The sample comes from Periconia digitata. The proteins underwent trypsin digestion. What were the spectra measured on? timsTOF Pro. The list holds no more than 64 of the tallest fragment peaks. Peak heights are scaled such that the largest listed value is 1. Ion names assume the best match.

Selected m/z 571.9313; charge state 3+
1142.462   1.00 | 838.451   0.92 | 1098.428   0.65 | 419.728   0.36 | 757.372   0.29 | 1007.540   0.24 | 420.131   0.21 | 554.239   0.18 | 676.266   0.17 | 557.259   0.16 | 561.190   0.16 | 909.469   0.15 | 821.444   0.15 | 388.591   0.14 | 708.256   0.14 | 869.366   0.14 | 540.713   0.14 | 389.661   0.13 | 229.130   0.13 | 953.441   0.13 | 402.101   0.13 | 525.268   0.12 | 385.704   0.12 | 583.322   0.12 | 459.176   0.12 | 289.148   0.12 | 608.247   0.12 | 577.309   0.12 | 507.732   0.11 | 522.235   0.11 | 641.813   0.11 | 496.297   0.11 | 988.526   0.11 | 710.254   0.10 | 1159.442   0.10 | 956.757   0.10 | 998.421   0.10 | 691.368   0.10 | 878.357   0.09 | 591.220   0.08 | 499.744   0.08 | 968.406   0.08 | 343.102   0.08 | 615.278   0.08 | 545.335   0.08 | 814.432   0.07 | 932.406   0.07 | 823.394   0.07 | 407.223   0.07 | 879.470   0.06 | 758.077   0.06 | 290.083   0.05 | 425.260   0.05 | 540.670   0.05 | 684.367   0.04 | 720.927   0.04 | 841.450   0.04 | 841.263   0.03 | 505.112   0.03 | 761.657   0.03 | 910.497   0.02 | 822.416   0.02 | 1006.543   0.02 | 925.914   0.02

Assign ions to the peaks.
y8 (838.451) | y8++ (419.728) | y14++ (757.372) | b5 (561.190) | b6 (708.256) | y5 (583.322) | y11++ (577.309) | y4 (496.297) | y10-H2O (988.526) | y3 (425.260) | y6 (684.367) | y10 (1006.543)

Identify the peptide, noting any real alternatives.
AEAC(cam)EFPAPGTSAIHR, probability 99%